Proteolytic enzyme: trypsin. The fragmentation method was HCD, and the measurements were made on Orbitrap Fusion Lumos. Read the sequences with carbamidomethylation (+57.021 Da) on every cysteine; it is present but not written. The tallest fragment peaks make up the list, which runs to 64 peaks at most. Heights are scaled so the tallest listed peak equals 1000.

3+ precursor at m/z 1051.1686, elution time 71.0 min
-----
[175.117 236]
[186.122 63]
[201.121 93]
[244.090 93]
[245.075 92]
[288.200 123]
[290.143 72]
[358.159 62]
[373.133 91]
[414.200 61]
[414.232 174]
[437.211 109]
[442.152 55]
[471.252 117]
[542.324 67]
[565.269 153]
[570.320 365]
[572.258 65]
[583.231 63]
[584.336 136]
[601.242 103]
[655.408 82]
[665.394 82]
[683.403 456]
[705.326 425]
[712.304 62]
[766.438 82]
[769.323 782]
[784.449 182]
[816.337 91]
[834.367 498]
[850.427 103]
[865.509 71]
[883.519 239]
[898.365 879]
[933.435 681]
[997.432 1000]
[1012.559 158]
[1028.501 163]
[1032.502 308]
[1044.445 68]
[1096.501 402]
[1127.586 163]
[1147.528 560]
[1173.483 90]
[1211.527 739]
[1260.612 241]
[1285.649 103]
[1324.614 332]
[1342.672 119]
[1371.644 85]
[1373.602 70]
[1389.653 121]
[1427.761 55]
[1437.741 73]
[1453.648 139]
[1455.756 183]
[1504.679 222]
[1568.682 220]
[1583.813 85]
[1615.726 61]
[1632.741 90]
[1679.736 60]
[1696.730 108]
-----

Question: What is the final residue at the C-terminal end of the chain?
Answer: Arginine, written R.

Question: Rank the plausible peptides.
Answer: VGKEGVITVEDGTGLQDELDVVEGM[+15.9949]QFDR
How sure: confident, 99%
Also possible: -

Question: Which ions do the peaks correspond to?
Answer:
  175.117 y1
  186.122 internal-GK
  201.121 internal-TV
  244.090 internal-QD
  245.075 internal-ED
  290.143 y2
  358.159 internal-DEL
  373.133 internal-QDE
  414.232 b4
  437.211 y3
  471.252 b5
  542.324 a6
  565.269 y4
  570.320 b6
  655.408 a7
  665.394 b7-18
  683.403 b7
  705.326 y6-64
  712.304 y5
  766.438 b8-18
  769.323 y6
  784.449 b8
  834.367 y7-64
  865.509 b9-18
  883.519 b9
  898.365 y7
  933.435 y8-64
  997.432 y8
  1012.559 b10
  1028.501 b20(2+)
  1032.502 y9-64
  1096.501 y9
  1127.586 b11
  1147.528 y10-64
  1211.527 y10
  1260.612 y11-64
  1285.649 b13
  1324.614 y11
  1342.672 b14
  1389.653 y12-64
  1427.761 a15
  1437.741 b15-18
  1453.648 y12
  1455.756 b15
  1504.679 y13-64
  1568.682 y13
  1583.813 b16
  1632.741 y14-64
  1696.730 y14

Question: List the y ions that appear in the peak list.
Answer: y1, y2, y3, y4, y5, y6, y7, y8, y9, y10, y11, y12, y13 and y14.

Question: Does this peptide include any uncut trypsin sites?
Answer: 1, C-terminal to K3.